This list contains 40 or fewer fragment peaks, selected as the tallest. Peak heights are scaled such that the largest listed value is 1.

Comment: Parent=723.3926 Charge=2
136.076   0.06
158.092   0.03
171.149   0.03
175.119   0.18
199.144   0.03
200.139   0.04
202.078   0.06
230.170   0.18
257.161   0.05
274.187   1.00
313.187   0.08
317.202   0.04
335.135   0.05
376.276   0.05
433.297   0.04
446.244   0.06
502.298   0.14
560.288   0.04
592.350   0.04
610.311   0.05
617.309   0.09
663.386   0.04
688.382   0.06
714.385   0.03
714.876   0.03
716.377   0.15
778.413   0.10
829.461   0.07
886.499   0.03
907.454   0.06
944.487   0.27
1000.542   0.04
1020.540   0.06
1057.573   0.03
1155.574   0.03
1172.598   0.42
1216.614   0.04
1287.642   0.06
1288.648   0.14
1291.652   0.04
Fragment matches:
175.119: y1 +R
274.187: y2 +V
502.298: y4 +LD
886.499: y8
1000.542: y9 +N
317.202: b1 +[TMT6plex]-S
446.244: b2 +E
560.288: b3 +N
617.309: b4 +G
716.377: b5 +V
829.461: b6 +L
944.487: b7 +D
1057.573: b8 +L
1172.598: b9 +D
158.092: y1-NH3
257.161: y2-NH3
1155.574: b9-NH3
688.382: a5
714.385: parent-H2O 2+
714.876: parent-NH3 2+
230.170: tag ion
Candidate sequences:
1. [TMT6plex]-SENGVLDLDVR, 99%
Calculated monoisotopic mass: 1444.7725 Da | Matched intensity: 74% | Backbone bonds with an ion: 10 of 10 | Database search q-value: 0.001 | Observed mass: 1444.771 Da | Order not fixed by the main ion series: none

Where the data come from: Sampled organism(s): Chryseobacterium sp. P567. Cells lysed in 8 M urea/1% SDS with sonication, BCA quantified, reduced, alkylated, digested; peptides TMT-labelled, pooled, fractionated by high-pH C18 UPLC; fractions analysed on Orbitrap Exploris 480. Conditions of this sample: strain: WX1; material: cells; time: 24 h; medium: doxycycline degradation medium. Digestion protease: trypsin. Precursors were fragmented using HCD; instrument: Orbitrap Exploris 480.